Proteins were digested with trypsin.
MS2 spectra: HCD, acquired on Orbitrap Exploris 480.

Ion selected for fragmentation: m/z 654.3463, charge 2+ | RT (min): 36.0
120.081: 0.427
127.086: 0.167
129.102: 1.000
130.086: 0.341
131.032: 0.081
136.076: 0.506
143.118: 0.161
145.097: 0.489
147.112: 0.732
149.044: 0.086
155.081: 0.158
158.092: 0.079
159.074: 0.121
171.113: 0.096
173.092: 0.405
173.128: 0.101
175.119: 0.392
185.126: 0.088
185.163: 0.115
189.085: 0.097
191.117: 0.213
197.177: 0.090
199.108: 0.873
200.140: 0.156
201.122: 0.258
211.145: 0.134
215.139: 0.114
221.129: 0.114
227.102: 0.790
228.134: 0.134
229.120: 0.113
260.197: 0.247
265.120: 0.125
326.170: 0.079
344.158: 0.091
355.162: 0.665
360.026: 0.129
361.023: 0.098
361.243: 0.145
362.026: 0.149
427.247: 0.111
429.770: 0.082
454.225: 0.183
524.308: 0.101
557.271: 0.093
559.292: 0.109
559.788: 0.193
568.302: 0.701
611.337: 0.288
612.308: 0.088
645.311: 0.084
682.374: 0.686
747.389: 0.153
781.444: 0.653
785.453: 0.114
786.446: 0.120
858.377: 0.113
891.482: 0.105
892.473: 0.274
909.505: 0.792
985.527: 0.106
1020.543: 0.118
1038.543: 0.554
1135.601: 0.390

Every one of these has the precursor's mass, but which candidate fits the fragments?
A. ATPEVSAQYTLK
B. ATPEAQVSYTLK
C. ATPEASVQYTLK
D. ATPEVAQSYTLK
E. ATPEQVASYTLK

(E)

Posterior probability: 99%
Matched peaks:
y1-H2O	129.102
internal TP	199.108
y8	909.505
internal PE	227.102
y1	147.112
y10^2	568.302
y6	682.374
internal PEQ	355.162
y7	781.444
y9	1038.543
immonium Y	136.076
a2	145.097
b2	173.092
y10	1135.601
y1-NH3	130.086
y5	611.337
y8-NH3	892.473
y2	260.197
y10-NH3^2	559.788
internal PEQV	454.225
internal VA-CO	143.118
b2-H2O	155.081
internal QV-CO	200.140
y3	361.243
internal QV	228.134
internal YT	265.120
internal AS	159.074
y9-H2O	1020.543
internal TL	215.139
y10-H2O^2	559.292
y8-H2O	891.482
y4	524.308
internal VA	171.113